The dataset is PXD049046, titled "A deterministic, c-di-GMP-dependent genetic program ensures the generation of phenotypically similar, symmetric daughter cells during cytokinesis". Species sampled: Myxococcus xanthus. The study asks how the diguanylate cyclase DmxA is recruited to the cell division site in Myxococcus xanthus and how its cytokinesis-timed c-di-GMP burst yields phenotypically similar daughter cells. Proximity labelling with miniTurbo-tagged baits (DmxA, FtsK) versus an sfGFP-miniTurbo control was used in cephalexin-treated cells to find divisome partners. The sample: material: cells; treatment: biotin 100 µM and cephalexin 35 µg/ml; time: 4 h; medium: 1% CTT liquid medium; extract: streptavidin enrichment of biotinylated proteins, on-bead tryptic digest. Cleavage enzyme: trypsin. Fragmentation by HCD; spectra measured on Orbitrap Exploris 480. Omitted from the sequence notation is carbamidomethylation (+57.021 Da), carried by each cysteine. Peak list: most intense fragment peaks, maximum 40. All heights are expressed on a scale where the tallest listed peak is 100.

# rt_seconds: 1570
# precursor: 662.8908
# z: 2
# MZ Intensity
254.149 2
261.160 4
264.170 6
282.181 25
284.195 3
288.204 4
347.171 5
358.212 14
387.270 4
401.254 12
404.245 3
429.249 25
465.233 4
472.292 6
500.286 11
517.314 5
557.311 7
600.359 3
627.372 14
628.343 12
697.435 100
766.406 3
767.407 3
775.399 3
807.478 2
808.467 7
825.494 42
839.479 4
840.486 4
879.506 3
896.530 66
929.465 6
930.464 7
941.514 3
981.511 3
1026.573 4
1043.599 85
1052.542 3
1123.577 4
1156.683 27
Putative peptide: APIFAQPNVVLR
ID confidence: very strong
Could also be: none in contention
PTMs: none
Calculated monoisotopic mass: 1323.7663 Da
Error: +0.6 ppm
Matched intensity: 88%
Protein match: Helix-turn-helix transcriptional regulator (HNV28_10590, A0A7Y4IGL3)
Protein's organism: Myxococcus xanthus
Neutral mass: 1323.767 Da
Assigned peaks:
y2 288.204
y3 387.270
y6 697.435
y7 825.494
y8 896.530
y9 1043.599
y10 1156.683
y11++ 627.372
b3 282.181
b4 429.249
b5 500.286
b6 628.343
y7-NH3 808.467
y8-NH3 879.506
y9-NH3 1026.573
b3-H2O 264.170
a4 401.254
a5 472.292
int(IF) 261.160
int(FAQ) 347.171
int(PIF) 358.212
int(PIFAQ) 557.311